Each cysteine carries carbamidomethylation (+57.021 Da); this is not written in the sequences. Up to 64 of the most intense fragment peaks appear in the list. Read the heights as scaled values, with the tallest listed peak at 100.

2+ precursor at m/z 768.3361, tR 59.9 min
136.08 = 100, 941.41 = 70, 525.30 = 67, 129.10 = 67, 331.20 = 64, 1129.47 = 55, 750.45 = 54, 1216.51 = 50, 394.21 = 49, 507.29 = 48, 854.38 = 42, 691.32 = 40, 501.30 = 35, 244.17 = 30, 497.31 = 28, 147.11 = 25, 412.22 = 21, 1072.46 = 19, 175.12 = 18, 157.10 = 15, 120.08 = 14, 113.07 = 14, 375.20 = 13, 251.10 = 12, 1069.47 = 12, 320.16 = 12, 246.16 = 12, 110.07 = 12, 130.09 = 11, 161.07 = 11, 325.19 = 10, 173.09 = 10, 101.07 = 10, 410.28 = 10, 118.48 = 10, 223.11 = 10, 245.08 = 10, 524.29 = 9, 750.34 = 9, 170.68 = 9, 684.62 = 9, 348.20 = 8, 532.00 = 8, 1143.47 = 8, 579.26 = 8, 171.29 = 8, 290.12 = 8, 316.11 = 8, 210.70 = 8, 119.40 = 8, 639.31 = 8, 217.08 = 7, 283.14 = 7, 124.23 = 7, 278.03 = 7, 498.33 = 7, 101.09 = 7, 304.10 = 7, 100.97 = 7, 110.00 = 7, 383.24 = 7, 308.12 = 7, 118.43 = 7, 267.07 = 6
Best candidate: GVYSGMSYGMQEAR - 99%
Error: +2.1 ppm
Share of listed intensity explained: 44%
Backbone bonds with an ion: 10 of 13
From protein: Uncharacterized protein (AXG93_2587s1170, A0A176WSZ5)
Organism: Marchantia polymorpha
Precursor neutral mass: 1534.658 Da
Residues whose order the peaks leave open: G1-V2, G9-Q11
Fragment annotation: 101.07 = immonium Q | 129.10 = a2 | 136.08 = immonium Y | 157.10 = b2 | 175.12 = y1 | 223.11 = internal-YS-CO | 246.16 = y2 | 251.10 = internal-YS | 290.12 = internal-YSG-H2O | 308.12 = internal-YSG | 320.16 = b3 | 375.20 = y3 | 691.32 = y6 | 854.38 = y7 | 941.41 = y8 | 1072.46 = y9 | 1129.47 = y10 | 1143.47 = b11-H2O | 1216.51 = y11

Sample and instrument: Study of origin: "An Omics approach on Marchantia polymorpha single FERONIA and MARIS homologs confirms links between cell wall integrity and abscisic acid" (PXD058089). The sample originates from Marchantia polymorpha. Experimental condition: run type: fraction series; material: thallus with rhizoids; pooled conditions: Tak-1, Tak-2, Mpfer-1, Mpmri-1; extract: strong cation exchange fractionation; fraction: SCX fraction 8. Digest: trypsin. Instrument and fragmentation method: Q Exactive Plus, HCD.